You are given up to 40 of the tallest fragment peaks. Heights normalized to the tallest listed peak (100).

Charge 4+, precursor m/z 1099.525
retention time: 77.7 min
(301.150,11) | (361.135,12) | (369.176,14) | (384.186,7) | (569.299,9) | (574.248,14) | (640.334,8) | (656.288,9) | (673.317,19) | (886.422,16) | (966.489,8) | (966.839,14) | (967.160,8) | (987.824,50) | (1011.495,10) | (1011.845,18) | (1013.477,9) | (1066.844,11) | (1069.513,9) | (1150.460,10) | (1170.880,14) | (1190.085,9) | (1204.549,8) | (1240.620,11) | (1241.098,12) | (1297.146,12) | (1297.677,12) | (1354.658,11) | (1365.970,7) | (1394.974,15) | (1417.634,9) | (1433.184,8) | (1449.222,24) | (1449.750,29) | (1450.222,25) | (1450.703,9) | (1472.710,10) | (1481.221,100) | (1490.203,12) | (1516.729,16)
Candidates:
1. NVSTGDVNVEM(diox)NAAPGVDLTQLLNNM(ox)RSQYEQLAEQNRK	35%
Assignments: b3 301.150; int. STGD 361.135; int. PGVD 369.176; b4-18 384.186; b6 574.248; b7-17 656.288; b7 673.317; b9 886.422; y25^3 987.824; y26^3 1011.495; y17^2 1069.513; y19^2 1190.085; y20^2 1240.620; y21^2 1297.146; y22^2 1354.658; y25-17^2 1472.710; y25^2 1481.221; y26^2 1516.729

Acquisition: In terms of species, the sample is from Homo sapiens. Conditions of this sample: strain: HEK293; material: cell lysate; extract: GFP-Trap affinity pull-down. Digestion protease: trypsin. Fragmentation: HCD; instrument: Q Exactive HF-X.